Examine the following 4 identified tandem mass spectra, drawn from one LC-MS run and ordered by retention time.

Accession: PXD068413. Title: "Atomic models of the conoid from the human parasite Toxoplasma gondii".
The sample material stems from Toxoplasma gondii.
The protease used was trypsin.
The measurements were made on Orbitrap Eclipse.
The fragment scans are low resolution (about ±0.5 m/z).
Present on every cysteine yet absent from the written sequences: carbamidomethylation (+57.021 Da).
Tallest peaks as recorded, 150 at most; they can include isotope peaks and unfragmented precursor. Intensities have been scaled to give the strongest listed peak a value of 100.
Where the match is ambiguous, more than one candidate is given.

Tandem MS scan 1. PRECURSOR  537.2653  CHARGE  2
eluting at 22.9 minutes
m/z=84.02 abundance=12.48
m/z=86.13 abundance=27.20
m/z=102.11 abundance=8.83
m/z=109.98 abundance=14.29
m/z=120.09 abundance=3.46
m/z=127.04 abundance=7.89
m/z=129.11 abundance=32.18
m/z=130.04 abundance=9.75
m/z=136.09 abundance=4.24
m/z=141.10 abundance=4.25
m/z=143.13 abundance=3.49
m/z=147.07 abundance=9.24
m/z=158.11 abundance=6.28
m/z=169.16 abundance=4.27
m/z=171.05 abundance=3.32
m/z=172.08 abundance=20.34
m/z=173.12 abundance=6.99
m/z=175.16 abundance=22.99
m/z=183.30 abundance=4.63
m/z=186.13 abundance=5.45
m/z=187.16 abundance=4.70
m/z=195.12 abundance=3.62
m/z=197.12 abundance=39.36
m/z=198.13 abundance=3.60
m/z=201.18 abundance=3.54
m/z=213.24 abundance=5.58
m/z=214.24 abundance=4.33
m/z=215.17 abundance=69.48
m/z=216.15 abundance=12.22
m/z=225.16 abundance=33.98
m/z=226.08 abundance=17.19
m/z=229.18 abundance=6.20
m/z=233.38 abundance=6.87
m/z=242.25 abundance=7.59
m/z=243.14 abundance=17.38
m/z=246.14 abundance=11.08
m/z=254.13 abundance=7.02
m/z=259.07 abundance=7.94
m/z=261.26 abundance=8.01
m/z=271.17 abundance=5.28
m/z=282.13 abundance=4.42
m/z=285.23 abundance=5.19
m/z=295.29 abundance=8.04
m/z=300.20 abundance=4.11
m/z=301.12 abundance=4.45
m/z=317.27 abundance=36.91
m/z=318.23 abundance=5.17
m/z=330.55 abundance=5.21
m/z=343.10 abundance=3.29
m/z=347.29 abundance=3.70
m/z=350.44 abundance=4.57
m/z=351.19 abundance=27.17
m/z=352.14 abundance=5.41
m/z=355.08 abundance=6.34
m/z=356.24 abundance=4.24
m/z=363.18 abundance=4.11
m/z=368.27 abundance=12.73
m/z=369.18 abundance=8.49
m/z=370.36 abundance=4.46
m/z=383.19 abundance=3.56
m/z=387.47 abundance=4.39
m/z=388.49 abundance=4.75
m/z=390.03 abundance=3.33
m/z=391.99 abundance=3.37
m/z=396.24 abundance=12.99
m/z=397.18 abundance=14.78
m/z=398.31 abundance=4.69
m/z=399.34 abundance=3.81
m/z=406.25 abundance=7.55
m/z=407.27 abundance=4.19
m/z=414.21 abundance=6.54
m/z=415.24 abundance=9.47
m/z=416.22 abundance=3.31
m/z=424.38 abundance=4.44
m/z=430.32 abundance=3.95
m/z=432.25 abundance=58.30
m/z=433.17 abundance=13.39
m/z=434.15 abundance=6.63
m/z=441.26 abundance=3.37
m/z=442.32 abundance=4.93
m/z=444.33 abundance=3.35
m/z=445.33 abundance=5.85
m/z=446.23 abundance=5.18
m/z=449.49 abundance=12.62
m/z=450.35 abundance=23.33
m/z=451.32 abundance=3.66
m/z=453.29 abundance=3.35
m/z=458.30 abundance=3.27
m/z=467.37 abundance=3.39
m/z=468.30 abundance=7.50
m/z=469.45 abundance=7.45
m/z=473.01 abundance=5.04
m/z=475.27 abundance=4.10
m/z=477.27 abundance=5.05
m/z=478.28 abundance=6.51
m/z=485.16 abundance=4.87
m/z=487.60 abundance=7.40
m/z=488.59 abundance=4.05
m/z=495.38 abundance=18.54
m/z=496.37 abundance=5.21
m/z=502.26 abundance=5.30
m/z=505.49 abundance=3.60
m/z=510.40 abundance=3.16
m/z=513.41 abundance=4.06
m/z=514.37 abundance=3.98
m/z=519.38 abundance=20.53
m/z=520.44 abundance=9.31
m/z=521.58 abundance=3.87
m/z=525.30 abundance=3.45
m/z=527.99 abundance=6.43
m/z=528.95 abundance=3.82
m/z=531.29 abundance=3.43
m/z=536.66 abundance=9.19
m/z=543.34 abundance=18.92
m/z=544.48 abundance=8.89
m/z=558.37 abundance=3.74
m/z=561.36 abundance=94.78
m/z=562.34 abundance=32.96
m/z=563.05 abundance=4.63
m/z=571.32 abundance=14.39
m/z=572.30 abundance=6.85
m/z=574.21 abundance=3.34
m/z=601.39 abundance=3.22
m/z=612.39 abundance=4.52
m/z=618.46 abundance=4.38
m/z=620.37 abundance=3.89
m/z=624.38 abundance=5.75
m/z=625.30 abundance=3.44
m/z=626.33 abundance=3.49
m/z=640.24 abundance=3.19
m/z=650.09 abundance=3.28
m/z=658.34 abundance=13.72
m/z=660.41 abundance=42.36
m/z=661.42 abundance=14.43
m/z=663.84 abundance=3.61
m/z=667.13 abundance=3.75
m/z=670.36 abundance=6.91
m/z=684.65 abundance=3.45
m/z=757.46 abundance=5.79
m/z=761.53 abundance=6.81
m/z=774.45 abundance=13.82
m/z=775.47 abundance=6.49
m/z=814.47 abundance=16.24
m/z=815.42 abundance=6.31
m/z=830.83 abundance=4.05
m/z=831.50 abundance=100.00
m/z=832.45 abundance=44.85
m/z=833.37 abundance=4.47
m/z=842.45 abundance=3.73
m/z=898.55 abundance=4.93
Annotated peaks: 86.13: Imm-L/I | 102.11: a1 | 175.16: y1 | 215.17: a2 | 225.16: b2-H2O | 243.14: b2 | 246.14: y2 | 317.27: y3 | 396.24: b4-H2O | 397.18: b4-NH3 | 398.31: b4-NH3 isotope | 415.24: y4-NH3 | 432.25: y4 | 433.17: y4 isotope | 495.38: b5-H2O | 513.41: b5 | 543.34: y5-H2O | 544.48: y5-H2O isotope | 561.36: y5 | 562.34: y5 isotope | 624.38: b6-H2O | 660.41: y6 | 661.42: y6 isotope | 774.45: y7 | 775.47: y7 isotope | 814.47: y8-NH3 | 815.42: y8-NH3 isotope | 831.50: y8 | 832.45: y8 isotope
Rank 1: ELGNVEDAAR
Estimated probability: 99%
PTMs: none; Theoretical neutral mass: 1072.5149 Da; Neutral mass: 1072.516 Da

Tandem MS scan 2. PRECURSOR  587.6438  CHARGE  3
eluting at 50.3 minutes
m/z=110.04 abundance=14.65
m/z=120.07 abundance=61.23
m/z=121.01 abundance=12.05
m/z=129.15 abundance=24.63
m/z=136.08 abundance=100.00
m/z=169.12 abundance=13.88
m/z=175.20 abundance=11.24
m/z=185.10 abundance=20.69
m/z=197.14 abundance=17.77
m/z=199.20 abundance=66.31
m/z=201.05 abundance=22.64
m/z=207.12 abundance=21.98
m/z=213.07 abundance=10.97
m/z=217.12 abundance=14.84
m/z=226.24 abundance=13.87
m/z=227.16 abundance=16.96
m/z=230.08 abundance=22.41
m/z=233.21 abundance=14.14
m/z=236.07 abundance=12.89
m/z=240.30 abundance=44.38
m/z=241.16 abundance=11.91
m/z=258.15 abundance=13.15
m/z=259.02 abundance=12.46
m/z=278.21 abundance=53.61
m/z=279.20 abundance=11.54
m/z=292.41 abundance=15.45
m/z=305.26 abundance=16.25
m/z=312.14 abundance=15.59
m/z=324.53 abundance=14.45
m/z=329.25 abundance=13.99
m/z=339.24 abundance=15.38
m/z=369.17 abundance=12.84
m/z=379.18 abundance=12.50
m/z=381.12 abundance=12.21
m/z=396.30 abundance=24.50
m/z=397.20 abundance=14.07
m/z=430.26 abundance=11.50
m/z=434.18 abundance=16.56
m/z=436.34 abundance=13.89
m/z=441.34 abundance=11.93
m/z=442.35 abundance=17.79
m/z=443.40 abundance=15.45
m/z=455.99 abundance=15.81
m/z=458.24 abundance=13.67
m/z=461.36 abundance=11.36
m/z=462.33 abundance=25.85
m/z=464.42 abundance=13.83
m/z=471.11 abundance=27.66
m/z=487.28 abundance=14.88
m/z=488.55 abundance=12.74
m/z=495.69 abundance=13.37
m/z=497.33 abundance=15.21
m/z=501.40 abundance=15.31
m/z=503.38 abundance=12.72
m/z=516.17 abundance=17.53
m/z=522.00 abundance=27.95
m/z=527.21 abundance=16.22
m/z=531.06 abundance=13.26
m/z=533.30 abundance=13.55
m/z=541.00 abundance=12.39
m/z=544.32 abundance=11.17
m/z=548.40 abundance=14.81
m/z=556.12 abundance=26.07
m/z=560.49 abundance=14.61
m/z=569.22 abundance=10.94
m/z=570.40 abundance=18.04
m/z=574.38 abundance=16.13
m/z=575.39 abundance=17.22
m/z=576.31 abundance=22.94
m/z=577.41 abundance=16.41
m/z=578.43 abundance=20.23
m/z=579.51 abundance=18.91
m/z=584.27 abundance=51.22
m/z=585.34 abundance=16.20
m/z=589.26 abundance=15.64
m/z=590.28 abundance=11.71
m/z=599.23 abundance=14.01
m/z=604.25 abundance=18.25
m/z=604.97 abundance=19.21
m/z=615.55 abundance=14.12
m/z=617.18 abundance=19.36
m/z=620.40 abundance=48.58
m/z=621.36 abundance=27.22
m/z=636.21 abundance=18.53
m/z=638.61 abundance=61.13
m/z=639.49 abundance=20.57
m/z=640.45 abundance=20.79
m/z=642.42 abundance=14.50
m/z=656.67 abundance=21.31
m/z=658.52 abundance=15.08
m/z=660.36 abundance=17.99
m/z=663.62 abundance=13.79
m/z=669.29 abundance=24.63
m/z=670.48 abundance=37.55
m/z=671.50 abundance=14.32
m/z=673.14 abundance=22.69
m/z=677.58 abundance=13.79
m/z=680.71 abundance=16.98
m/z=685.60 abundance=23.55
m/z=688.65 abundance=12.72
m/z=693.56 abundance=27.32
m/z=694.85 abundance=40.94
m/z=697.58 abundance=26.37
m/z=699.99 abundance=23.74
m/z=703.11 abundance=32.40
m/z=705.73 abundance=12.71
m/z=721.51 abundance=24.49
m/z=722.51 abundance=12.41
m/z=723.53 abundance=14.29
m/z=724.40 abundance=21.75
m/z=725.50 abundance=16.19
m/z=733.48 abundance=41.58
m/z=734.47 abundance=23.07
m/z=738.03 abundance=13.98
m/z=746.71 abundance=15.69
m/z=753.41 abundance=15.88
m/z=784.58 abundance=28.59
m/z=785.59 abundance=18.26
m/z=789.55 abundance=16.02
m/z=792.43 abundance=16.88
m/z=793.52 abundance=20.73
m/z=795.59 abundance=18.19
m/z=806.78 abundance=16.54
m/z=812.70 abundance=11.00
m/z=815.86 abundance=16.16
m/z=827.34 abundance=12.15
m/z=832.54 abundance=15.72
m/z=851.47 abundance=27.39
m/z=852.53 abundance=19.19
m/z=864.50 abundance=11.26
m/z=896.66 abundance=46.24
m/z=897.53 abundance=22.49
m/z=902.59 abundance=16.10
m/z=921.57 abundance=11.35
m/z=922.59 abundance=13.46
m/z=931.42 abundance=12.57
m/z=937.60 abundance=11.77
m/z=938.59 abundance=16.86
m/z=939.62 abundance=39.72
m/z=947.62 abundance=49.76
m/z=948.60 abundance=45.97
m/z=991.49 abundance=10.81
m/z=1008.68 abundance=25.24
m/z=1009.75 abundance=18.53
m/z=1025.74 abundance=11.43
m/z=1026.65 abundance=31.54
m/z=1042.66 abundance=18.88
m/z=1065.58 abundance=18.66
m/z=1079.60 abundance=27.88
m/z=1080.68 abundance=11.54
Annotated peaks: 120.07: Imm-F | 175.20: y1 | 258.15: b3 | 461.36: y8++ | 487.28: y4 | 574.38: y5 | 638.61: y12++ | 703.11: y13++ | 721.51: y6 | 722.51: y6 isotope | 753.41: b8 | 792.43: y7 | 921.57: y8 | 1079.60: y10 | 1080.68: y10 isotope
Rank 1: GSLVEPVASEAFSSKPR
Estimated probability: 99%
PTMs: none; Theoretical neutral mass: 1759.9105 Da; Neutral mass: 1759.910 Da

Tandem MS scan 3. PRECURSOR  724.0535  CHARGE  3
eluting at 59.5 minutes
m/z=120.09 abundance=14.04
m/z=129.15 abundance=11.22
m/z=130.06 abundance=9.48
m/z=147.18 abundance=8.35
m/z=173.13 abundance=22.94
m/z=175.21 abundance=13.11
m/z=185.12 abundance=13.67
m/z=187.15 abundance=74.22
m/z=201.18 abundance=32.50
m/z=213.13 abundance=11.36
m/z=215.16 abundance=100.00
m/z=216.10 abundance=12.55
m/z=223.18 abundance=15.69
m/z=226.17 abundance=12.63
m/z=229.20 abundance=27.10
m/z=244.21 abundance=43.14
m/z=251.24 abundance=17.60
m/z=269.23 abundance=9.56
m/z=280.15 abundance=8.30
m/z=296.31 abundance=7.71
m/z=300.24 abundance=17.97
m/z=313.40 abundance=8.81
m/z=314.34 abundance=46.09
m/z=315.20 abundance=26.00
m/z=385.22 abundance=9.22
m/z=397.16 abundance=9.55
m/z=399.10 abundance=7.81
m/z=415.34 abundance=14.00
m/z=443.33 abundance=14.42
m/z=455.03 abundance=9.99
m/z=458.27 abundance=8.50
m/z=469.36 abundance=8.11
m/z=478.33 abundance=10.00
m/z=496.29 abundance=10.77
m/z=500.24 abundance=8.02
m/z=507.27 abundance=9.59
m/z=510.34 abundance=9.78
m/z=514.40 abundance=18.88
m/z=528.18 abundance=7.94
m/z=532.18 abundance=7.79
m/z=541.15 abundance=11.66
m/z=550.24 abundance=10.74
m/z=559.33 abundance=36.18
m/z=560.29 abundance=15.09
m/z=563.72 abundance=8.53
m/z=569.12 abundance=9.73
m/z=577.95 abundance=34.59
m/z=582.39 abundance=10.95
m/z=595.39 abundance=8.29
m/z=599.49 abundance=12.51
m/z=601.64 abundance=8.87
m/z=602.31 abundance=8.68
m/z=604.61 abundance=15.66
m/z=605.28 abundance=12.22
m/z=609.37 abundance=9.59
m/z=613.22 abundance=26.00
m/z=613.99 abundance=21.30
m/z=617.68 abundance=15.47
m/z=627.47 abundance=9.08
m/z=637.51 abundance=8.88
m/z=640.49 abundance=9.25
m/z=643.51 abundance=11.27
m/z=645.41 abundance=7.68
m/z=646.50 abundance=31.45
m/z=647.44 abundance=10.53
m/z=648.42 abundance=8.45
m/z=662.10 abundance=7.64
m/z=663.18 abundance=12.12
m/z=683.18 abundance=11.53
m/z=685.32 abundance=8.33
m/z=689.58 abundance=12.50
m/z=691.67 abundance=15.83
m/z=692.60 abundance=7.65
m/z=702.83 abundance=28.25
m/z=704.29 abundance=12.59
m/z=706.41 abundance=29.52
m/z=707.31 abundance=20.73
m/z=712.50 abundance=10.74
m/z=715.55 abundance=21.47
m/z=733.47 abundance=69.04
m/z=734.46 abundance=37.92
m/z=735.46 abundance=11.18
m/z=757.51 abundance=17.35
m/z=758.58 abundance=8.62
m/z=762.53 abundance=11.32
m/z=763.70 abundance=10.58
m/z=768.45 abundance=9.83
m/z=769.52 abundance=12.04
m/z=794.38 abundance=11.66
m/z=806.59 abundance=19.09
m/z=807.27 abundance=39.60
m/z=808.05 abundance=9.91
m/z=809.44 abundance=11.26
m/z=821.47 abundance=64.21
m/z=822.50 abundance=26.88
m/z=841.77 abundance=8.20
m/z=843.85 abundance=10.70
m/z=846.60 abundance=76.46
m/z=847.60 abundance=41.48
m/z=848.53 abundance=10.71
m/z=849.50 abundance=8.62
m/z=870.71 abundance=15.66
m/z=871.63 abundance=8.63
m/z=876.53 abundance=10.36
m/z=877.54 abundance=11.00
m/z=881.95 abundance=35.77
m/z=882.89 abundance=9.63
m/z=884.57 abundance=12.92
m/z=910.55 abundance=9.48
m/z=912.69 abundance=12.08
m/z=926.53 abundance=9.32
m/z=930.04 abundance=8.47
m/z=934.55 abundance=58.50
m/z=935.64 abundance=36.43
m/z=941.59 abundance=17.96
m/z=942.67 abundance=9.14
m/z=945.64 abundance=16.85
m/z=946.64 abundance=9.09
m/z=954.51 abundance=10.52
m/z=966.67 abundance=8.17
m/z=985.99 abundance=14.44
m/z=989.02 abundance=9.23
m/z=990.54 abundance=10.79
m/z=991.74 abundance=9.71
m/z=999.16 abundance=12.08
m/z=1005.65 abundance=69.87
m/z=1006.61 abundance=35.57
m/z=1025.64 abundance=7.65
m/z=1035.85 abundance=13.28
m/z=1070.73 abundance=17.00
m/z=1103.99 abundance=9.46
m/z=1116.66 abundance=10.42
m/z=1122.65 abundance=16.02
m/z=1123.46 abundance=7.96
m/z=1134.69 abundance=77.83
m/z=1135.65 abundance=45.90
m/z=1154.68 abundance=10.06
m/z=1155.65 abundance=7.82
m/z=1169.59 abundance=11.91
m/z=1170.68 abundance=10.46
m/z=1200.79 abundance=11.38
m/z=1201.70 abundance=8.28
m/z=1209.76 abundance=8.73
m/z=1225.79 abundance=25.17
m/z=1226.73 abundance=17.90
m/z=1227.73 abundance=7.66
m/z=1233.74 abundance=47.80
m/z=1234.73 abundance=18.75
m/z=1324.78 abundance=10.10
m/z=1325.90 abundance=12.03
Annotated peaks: 175.21: y1 | 201.18: b2 | 244.21: y2-H2O | 296.31: b3-H2O | 314.34: b3 | 559.33: y5 | 560.29: y5 isotope | 577.95: b12++ | 646.50: y6 | 647.44: y6 isotope | 663.18: b14++ | 733.47: y7 | 734.46: y7 isotope | 806.59: b17++ | 846.60: y8 | 847.60: y8 isotope | 945.64: y9 | 946.64: y9 isotope | 1154.68: b12 | 1155.65: b12 isotope | 1225.79: b13 | 1226.73: b13 isotope | 1324.78: b14
Rank 1: SLLGTTHVSSGNAVISSPISSR
Estimated probability: 99%
PTMs: none; Theoretical neutral mass: 2169.1390 Da; Neutral mass: 2169.139 Da

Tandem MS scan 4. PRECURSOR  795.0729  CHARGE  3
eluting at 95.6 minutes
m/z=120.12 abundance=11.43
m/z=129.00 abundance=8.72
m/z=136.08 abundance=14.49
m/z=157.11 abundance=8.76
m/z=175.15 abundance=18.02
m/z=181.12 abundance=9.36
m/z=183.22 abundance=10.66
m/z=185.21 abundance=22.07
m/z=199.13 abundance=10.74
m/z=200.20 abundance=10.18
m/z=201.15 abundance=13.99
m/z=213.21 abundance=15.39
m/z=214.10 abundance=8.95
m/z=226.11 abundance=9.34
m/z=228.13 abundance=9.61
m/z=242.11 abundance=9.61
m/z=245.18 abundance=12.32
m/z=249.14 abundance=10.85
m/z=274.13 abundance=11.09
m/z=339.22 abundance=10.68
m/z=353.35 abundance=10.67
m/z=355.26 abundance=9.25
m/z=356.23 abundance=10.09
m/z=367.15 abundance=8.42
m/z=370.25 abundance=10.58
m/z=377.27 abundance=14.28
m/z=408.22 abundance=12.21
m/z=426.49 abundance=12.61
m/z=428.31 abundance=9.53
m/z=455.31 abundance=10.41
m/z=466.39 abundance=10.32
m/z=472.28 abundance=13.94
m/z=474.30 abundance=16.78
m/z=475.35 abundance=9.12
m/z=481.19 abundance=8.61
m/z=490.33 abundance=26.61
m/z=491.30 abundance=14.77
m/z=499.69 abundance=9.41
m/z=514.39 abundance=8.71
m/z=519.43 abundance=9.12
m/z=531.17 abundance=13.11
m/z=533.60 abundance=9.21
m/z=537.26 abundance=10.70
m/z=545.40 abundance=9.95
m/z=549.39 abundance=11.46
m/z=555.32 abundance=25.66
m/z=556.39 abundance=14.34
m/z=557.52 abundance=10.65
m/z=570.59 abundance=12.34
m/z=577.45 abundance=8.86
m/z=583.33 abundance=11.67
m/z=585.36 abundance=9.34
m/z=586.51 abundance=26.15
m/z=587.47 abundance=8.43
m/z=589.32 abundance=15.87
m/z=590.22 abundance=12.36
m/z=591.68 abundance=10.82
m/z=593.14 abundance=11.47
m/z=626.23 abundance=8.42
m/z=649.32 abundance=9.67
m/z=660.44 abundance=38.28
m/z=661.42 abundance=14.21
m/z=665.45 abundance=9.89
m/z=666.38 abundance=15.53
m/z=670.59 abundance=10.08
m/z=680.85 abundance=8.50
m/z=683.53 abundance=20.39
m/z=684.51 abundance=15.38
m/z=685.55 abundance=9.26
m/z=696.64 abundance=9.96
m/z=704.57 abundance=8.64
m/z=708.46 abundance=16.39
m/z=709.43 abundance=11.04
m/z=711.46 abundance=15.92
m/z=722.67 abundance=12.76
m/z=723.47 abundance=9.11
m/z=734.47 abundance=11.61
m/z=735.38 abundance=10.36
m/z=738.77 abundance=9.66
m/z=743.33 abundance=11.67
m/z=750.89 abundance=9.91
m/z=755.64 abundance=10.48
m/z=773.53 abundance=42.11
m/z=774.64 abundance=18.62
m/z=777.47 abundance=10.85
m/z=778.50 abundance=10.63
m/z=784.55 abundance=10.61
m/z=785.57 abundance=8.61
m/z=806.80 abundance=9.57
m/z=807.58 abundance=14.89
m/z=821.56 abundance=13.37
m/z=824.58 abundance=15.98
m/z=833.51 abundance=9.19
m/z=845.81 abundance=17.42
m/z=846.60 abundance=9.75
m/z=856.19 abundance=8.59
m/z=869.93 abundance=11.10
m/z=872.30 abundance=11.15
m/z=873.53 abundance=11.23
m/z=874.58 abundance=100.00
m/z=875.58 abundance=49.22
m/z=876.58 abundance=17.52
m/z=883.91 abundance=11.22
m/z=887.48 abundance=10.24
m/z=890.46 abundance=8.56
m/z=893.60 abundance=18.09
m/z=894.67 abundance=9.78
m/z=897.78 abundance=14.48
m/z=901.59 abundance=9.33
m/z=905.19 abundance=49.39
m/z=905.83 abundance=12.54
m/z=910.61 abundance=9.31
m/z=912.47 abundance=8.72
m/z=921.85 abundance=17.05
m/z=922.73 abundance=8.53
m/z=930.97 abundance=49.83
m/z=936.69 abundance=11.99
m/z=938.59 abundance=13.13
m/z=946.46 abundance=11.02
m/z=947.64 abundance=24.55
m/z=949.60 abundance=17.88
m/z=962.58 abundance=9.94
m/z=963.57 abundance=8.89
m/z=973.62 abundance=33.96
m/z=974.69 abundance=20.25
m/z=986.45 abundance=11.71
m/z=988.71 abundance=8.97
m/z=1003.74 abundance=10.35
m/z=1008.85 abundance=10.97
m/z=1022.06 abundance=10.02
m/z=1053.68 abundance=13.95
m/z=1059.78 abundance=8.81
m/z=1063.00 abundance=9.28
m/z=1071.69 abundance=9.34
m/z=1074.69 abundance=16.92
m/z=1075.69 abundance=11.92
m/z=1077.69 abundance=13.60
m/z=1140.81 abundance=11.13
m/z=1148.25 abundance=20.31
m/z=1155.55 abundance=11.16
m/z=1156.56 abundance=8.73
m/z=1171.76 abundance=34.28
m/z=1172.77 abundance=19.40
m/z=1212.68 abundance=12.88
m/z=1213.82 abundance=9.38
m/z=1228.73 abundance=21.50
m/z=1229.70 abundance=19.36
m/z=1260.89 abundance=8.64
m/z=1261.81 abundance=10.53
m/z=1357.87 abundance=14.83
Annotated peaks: 120.12: Imm-F | 136.08: Imm-Y | 175.15: y1 | 249.14: b2 | 377.27: b3 | 474.30: y3 | 490.33: b4 | 586.51: y10++ | 589.32: y4 | 660.44: y5 | 661.42: y5 isotope | 734.47: b6 | 773.53: y6 | 774.64: y6 isotope | 874.58: y7 | 875.58: y7 isotope | 947.64: y16++ | 973.62: y8 | 974.69: y8 isotope | 1074.69: y9 | 1075.69: y9 isotope | 1155.55: b9 | 1156.56: b9 isotope | 1171.76: y10 | 1172.77: y10 isotope | 1212.68: b10 | 1213.82: b10 isotope | 1228.73: y11 | 1229.70: y11 isotope | 1357.87: y12
Rank 1: TM[+15.9949]KLPFYEEGPTVTLADLWR
Estimated probability: 99%
PTMs: oxidation on M2; Theoretical neutral mass: 2382.1930 Da; Neutral mass: 2382.197 Da